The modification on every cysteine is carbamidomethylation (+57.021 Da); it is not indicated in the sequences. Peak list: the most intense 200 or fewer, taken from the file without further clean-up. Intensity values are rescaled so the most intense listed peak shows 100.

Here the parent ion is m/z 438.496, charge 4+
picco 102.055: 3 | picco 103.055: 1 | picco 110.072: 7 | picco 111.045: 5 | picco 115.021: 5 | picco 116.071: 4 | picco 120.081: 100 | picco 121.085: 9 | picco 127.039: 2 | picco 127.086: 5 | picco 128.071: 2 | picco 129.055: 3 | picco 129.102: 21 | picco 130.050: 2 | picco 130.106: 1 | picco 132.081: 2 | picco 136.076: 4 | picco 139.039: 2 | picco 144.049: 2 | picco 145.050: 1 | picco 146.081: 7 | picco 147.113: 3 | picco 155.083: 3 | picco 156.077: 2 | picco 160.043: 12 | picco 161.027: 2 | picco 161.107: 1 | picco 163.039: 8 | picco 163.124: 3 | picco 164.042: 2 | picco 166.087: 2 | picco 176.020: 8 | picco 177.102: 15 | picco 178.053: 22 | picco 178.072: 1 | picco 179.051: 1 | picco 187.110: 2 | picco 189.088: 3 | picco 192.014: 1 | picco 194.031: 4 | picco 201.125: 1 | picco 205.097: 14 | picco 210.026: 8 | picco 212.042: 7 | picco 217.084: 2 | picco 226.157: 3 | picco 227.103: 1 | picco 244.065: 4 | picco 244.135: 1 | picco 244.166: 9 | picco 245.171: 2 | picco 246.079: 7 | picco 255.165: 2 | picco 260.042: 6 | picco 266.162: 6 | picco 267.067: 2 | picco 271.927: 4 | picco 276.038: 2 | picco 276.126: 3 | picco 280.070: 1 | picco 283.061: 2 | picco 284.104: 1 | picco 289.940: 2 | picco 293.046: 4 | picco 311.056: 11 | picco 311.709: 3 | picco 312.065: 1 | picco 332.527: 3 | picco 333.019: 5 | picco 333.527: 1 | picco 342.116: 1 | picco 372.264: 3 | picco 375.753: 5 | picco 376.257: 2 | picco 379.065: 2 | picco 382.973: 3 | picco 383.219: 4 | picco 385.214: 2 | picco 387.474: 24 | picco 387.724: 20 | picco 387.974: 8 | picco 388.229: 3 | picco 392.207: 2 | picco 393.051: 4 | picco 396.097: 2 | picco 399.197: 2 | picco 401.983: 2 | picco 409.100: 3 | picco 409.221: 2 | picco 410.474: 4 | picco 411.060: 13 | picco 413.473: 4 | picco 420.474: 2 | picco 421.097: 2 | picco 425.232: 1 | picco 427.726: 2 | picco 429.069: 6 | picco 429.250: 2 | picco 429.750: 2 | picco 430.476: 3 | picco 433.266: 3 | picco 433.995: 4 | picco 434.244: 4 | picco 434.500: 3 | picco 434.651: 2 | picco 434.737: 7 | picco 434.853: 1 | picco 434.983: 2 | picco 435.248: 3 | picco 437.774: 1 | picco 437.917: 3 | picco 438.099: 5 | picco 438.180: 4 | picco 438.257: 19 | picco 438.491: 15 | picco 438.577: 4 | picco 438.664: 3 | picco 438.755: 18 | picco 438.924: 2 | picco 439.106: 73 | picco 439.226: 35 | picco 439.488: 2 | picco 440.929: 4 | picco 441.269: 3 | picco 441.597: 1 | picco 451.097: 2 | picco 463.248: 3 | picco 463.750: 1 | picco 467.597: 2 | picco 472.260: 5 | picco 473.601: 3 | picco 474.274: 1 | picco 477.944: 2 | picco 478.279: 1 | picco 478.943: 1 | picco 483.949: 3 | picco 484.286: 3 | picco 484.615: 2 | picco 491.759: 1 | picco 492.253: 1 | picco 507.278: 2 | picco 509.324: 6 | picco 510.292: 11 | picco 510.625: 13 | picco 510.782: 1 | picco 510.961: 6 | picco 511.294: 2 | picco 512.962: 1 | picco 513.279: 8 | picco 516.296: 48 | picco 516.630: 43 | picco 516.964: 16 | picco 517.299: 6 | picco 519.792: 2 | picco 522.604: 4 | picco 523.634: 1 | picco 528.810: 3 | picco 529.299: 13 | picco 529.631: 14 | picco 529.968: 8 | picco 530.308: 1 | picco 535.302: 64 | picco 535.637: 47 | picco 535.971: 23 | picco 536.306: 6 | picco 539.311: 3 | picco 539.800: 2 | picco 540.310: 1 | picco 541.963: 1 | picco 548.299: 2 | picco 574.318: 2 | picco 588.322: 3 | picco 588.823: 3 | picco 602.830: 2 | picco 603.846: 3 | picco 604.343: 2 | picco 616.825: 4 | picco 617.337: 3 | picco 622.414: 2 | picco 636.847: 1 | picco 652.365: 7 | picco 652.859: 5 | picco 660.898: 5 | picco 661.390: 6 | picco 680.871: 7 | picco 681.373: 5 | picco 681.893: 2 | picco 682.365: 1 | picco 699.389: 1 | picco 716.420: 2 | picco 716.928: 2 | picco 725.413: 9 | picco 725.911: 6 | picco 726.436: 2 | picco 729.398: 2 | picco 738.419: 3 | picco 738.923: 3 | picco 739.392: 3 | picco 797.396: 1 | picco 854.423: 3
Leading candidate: FGPEGRLEDKLHKPK
Certainty: firm
Modifications: none; Chemical formula: C79H127N23O22; Intensity explained: 46%; Species: Homo sapiens; Observed mass: 1749.955 Da
Assigned peaks: y1 +K (147.113) | y2 +P (244.166) | y3 +K (372.264) | y4 +H (509.324) | y4++ (255.165) | y5 +L (622.414) | y5++ (311.709) | y6++ +K (375.753) | y7++ +D (433.266) | y11++ (660.898) | y11+++ (440.929) | y12++ +E (725.413) | y12+++ (483.949) | y13+++ +P (516.296) | y13++++ (387.474) | y14+++ +G (535.302) | b2 +FG (205.097) | y1-H2O (129.102) | y2-H2O (226.157) | y12-H2O++ (716.420) | b7-H2O (739.392) | a2 (177.102) | precursor-H2O++++ (433.995) | precursor-NH3++++ (434.244) | internal GP-CO (127.086) | internal GP (155.083) | internal PE (227.103) | internal HK (266.162) | immonium E (102.055) | immonium H (110.072) | immonium F (120.081) | immonium F isotope (121.085) | y1-H2O isotope (130.106) | y2 isotope (245.171) | y6++ isotope (376.257) | y13++++ isotope (387.724) | y13++++ 2nd isotope (387.974) | y13++++ 3rd isotope (388.229) | y12+++ isotope (484.286) | y13+++ isotope (516.630) | y13+++ 2nd isotope (516.964) | y13+++ 3rd isotope (517.299) | y14+++ isotope (535.637) | y14+++ 2nd isotope (535.971) | y14+++ 3rd isotope (536.306) | y12++ isotope (725.911)

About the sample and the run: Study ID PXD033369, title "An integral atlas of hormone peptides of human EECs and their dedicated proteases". The sample was sourced from Homo sapiens. Lysates: urea lysis, methanol/chloroform peptide extraction; supernatants acidified. Reduction/alkylation, Oasis HLB SPE. Nano-LC C18 (Poroshell 50 cm), 95 min gradient, Orbitrap Exploris 480 DDA, stepped HCD. Recorded for this sample: genotype: CPE knockout. No digest: the peptides were measured without adding a protease. Instrument: Orbitrap Exploris 480.